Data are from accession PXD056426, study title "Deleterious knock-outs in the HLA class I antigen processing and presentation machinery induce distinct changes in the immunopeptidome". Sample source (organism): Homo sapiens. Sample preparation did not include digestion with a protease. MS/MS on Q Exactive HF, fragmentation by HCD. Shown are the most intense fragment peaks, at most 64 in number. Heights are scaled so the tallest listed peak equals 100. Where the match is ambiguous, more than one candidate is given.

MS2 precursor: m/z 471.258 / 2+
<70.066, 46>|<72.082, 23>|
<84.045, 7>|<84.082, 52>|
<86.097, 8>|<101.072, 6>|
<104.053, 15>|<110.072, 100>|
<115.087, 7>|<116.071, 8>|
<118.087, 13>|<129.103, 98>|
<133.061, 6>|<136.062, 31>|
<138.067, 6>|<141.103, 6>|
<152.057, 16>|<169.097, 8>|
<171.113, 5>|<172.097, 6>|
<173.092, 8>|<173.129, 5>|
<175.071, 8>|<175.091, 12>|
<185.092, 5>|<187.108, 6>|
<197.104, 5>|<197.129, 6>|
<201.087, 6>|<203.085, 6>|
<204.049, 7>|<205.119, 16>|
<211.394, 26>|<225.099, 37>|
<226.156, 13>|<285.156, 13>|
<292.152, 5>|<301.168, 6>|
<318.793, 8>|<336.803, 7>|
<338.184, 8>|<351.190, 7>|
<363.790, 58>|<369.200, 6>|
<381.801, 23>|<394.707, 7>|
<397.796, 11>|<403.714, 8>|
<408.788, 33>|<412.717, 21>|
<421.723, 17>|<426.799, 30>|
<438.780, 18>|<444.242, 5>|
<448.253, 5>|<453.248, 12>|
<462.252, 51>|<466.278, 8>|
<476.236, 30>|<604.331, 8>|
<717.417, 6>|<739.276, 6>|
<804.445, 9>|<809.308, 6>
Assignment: HSIKPSSSV
Estimated confidence: almost certain, 99%
Elemental formula: C40H68N12O14
Theoretical neutral mass: 940.4978 Da
Share of listed intensity explained: 44%
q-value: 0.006
Source protein: GREB1-like protein (GREB1L, Q9C091)
Residues the ladder does not order: P5-S6
Fragment ions: immonium P = 70.066, immonium V = 72.082, immonium K-NH3 = 84.082, immonium L/I = 86.097, immonium H = 110.072, y1 = 118.087, y2-H2O = 187.108, a2 = 197.104, y2 = 205.119, b2 = 225.099, y3 = 292.152, b3 = 338.184, b7++ = 369.200, b8-H2O++ = 403.714, b8++ = 412.717, precursor-H2O++ = 462.252, b4 = 466.278, y5 = 476.236, y6 = 604.331, y7 = 717.417, y8 = 804.445